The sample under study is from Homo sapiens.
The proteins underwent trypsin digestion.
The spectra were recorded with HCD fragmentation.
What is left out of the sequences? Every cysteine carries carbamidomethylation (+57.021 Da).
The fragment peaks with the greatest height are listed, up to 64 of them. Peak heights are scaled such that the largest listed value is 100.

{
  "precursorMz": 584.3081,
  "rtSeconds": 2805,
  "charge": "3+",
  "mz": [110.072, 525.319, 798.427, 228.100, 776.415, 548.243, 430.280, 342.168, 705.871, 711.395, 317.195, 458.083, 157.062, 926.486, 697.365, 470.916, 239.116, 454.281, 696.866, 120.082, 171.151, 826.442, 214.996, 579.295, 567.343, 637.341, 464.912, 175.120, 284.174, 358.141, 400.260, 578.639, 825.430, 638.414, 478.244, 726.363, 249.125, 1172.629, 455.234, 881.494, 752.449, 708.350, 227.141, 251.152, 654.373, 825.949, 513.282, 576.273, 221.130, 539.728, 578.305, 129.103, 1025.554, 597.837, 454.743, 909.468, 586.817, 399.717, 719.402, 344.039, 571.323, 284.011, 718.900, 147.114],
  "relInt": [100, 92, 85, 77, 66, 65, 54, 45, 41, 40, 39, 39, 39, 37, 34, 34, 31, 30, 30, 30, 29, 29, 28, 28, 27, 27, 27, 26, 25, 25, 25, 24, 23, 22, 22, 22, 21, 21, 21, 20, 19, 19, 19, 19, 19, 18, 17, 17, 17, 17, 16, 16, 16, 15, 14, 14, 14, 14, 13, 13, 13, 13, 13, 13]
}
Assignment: (+42.01)-NAIHTFVQSGSHLAAR (99%)
Chemical formula: C76H119N25O23
Explained intensity: 61%
Backbone bonds with an ion: 14 of 15
From protein: Catalase (CAT, P04040)
Location: 507-522
Observed mass: 1749.902 Da
Residues the ladder does not order: none
Peaks accounted for: 110.072: immonium H, 798.427: y8, 228.100: b2, 430.280: y4, 705.871: y13^2+, 711.395: y7, 317.195: y3, 157.062: b1, 926.486: y9, 697.365: y13-H2O^2+ M+1, 470.916: y13^3+, 239.116: internal HT, 696.866: y13-H2O^2+, 120.082: immonium F, 579.295: b5, 567.343: y5, 637.341: y12^2+, 175.120: y1, 284.174: y5^2+, 578.639: precursor-NH3^3+, 825.430: b7, 478.244: b4, 726.363: b6, 249.125: internal TF, 1172.629: y11, 455.234: y9-NH3^2+, 708.350: b6-H2O, 251.152: internal IH, 654.373: y6, 513.282: y10^2+, 221.130: internal TF-CO, 578.305: precursor-H2O^3+, 1025.554: y10, 454.743: y9-H2O^2+, 909.468: y9-NH3, 586.817: y11^2+, 399.717: y8^2+